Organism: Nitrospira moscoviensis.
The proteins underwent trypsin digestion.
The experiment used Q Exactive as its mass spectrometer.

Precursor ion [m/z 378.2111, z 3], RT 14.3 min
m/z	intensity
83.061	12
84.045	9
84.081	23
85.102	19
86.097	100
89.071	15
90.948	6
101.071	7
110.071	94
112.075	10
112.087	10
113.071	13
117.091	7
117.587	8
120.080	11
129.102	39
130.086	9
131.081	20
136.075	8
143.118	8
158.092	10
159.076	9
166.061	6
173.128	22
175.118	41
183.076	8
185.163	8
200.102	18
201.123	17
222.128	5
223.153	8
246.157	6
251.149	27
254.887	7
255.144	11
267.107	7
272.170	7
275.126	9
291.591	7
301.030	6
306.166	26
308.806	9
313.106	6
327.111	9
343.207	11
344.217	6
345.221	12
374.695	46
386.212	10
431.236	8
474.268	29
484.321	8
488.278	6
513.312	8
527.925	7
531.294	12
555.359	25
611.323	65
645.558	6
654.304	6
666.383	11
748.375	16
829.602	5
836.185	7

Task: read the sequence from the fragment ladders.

The precursor is at m/z 378.2111, its charge is 3+, and its neutral mass is 1131.611 Da.

Here is the y series, read from the C-terminus and starting from water plus a proton (19.018):
y1 175.118: +156.100 = R
y2 246.157: +71.039 = A
y3 345.221: +99.064 = V
y4 474.268: +129.047 = E
y5 611.323: +137.055 = H
y6 748.375: +137.052 = H
Last y ion to whole peptide (MH+): 384.24 = an unassigned stretch

Result: <gap 384.24>HHEVAR, incomplete where a mass is shown.

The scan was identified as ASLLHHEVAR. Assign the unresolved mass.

384.24: ASLL, 384.237 by calculation
Peptide mass: 1131.615 Da (calculated).

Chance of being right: 99%
Identified fragments: Imm-E-H2O = 84.045, Imm-L/I = 86.097, Imm-H = 110.071, Imm-R-NH3 = 112.087, a2 = 131.081, y1-NH3 = 158.092, b2 = 159.076, int(SL-CO) = 173.128, y1 = 175.118, int(SL) = 201.123, int(LH-CO) = 223.153, y2 = 246.157, int(LH) = 251.149, int(HE) = 267.107, int(HH) = 275.126, y5 2+ = 306.166, y3 = 345.221, y6 2+ = 374.695, y7 2+ = 431.236, y4 = 474.268, y9 2+ = 531.294, y5 = 611.323, y6 = 748.375